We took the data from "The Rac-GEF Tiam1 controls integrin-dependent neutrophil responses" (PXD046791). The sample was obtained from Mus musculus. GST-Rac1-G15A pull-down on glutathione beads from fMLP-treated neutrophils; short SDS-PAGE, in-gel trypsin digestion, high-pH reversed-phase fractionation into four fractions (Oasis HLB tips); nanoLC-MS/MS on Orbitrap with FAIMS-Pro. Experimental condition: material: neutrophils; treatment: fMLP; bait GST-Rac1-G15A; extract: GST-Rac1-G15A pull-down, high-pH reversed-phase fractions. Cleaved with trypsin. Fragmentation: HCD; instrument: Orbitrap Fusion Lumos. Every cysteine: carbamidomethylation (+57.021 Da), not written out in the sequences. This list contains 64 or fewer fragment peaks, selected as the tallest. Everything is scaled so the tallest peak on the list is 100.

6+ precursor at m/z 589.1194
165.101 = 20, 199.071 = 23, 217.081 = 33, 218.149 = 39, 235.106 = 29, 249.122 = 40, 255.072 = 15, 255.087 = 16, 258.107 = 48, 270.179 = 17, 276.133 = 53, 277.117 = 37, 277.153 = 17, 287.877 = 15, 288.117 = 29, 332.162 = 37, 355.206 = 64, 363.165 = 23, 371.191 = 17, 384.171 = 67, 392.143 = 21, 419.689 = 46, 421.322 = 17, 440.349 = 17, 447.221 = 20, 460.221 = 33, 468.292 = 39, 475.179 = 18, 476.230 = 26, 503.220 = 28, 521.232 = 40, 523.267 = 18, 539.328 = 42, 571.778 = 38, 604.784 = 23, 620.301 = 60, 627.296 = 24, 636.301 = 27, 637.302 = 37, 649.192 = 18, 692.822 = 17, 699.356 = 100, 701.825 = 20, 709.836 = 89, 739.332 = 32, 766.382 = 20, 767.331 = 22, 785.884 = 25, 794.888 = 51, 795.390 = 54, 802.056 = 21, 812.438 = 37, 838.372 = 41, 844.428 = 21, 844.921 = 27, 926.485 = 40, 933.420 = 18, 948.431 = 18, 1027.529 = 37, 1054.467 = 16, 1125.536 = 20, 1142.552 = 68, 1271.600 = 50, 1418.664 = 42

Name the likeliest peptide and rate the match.
* FQSSAVM[Oxidation]ALQEASEAYLVGLFEDTNLCAIHAK (99%)

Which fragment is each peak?
- y(6), 699.356
- y(12)++, 709.836
- y(10), 1142.552
- y(3), 355.206
- b(6), 620.301
- y(14)++ isotope, 795.390
- b(2), 276.133
- y(14)++, 794.888
- y(11), 1271.600
- internal QE, 258.107
- y(5), 539.328
- y(12), 1418.664
- b(8), 838.372
- internal FE-CO, 249.122
- y(8), 926.485
- b(5), 521.232
- y(2), 218.149
- y(4), 468.292
- y(10)++, 571.778
- internal FE, 277.117
- y(9), 1027.529
- y(7), 812.438
- internal M[Oxidation]AL, 332.162
- internal M[Oxidation]ALQ, 460.221
- internal SE, 217.081
- internal EAS, 288.117
- internal AY, 235.106
- b(5)-H2O, 503.220
- y(11)++, 636.301
- y(14)-H2O++, 785.884
- y(11)-H2O++, 627.296
- internal SE-H2O, 199.071
- b(3), 363.165
- b(7), 767.331
- y(15)++, 844.428
- internal FED, 392.143
- internal GLFE, 447.221
- y(13)++, 766.382
- y(10)-NH3, 1125.536
- internal LVG, 270.179
- internal YL, 277.153
- internal LQE, 371.191

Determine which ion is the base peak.
m/z: 699.356 | Ion: y(6) | Description: the last 6 residues (CAIHAK), charge 1+

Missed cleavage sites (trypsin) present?
Count: 0.

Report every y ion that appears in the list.
y2, y3, y4, y5, y6, y7, y8, y9, y10, y11, y12, y13, y14 and y15.